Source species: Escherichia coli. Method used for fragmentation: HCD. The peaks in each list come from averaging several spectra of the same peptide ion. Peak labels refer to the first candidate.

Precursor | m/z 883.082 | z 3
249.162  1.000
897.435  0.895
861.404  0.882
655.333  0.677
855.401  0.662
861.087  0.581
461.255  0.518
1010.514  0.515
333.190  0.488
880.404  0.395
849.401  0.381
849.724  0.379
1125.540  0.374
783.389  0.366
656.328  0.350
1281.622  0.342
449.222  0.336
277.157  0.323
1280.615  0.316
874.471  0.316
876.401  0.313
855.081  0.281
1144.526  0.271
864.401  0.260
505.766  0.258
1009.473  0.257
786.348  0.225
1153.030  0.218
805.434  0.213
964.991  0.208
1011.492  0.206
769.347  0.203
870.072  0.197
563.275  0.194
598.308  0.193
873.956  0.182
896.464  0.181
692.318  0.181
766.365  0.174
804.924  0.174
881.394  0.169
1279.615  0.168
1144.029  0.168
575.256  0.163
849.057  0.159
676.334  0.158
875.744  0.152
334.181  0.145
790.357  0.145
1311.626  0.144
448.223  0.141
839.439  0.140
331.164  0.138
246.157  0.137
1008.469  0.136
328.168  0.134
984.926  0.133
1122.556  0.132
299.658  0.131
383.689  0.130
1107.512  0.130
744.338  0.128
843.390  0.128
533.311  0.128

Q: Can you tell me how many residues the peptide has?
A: The peptide has 23 residues.

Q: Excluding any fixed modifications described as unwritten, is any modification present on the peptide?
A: Yes, list methylthio (MMTS) blocking on D11.

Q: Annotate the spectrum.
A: [(246.157, "y2"), (333.190, "y3"), (461.255, "y4"), (598.308, "y5"), (299.658, "y5^2"), (655.333, "y6"), (328.168, "y6^2"), (783.389, "y7"), (897.435, "y8"), (449.222, "y8^2"), (1010.514, "y9"), (505.766, "y9^2"), (1125.540, "y10"), (563.275, "y10^2"), (1311.626, "y11"), (656.328, "y11^2"), (277.157, "b2"), (334.181, "b3"), (448.223, "b4"), (676.334, "b6"), (766.365, "y7-17"), (383.689, "y7-17^2"), (880.404, "y8-17"), (249.162, "a2"), (881.394, "y8-17 M+1")]

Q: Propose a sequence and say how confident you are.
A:
#1 LYGNLDKTQAD[+45.9877]AWDINQGHQSAR 99%

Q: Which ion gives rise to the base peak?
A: It is a2 at m/z 249.162: the first 2 residues (LY), charge 1+, minus CO.